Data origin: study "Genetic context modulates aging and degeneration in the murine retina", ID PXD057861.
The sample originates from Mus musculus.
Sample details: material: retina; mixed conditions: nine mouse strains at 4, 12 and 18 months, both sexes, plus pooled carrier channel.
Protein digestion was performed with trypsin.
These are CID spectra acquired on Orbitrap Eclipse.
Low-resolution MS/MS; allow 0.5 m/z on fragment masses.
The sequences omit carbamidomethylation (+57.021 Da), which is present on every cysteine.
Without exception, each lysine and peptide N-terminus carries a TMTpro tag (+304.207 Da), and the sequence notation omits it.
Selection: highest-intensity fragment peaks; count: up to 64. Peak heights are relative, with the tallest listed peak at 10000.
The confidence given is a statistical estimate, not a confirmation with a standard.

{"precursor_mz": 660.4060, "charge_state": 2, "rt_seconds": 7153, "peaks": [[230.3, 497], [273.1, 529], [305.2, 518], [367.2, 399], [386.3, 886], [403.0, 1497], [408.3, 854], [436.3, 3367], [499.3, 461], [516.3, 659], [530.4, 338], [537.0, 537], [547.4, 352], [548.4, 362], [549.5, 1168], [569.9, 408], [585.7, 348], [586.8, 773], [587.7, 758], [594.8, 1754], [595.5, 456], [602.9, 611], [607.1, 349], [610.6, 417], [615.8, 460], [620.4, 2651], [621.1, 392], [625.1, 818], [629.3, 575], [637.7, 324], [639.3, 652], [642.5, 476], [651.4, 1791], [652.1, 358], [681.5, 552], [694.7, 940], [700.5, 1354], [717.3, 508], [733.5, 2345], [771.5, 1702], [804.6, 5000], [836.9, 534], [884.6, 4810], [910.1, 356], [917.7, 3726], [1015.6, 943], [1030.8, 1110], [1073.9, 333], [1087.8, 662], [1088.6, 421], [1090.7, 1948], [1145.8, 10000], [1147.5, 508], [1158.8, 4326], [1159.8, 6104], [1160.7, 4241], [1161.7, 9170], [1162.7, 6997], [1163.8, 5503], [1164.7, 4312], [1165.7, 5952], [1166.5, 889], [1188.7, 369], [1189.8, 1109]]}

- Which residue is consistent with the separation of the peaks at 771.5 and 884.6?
  Gap of 113.1 observed, consistent with residue mass 113.1 for leucine or isoleucine (L/I).

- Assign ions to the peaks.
  516.3: y4, 700.5: y6 +LA, 771.5: y7 +A, 884.6: y8 +L, 436.3: b1 +M, 549.5: b2 +L, 620.4: b3 +A, 733.5: b4 +L, 804.6: b5 +A, 917.7: b6 +L, 1030.8: b7 +L, 1145.8: b8 +D, 499.3: y4-NH3, 408.3: a1, 386.3: y3-NH3 or y7++, 651.4: p-H2O++

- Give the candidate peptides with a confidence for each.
  MLALALLDR
Estimated probability: 99%

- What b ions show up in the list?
  b1, b2, b3, b4, b5, b6, b7 and b8.